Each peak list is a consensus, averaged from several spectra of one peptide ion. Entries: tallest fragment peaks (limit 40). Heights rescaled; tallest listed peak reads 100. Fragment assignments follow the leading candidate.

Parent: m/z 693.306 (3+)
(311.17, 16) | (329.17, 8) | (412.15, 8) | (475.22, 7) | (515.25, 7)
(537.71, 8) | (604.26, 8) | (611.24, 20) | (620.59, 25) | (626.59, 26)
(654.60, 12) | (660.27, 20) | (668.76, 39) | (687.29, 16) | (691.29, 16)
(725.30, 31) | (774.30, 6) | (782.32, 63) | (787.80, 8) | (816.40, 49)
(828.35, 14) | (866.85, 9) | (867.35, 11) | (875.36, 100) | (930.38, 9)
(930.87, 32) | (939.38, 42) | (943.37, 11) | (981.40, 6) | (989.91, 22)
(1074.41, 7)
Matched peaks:
475.22 y4
604.26 y5 +E
691.29 y6 +S
828.35 y7 +H
943.37 y8 +D
1074.41 y9 +M
537.71 y9 2+
611.24 y10 2+ +F
668.76 y11 2+ +D
725.30 y12 2+ +L
782.32 y13 2+ +N
875.36 y14 2+ +W
939.38 y15 2+ +Q
626.59 y15 3+
989.91 y16 2+ +T
660.27 y16 3+
329.17 b3 +VTQ
515.25 b4 +W
866.85 y14-NH3 2+
930.38 y15-H2O 2+
930.87 y15-NH3 2+
981.40 y16-NH3 2+
311.17 b3-H2O
687.29 precursor-H2O 3+
867.35 y14-NH3 2+ iso1
Suggested sequence: VTQWNLDFMDHSEQGDR 0.99
PTMs: none
Calculated monoisotopic mass: 2076.8960 Da
Explained intensity: 83%
Residues the ladder does not order: Q14-R17

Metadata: Taxon: Zea mays. Fragmentation by CID.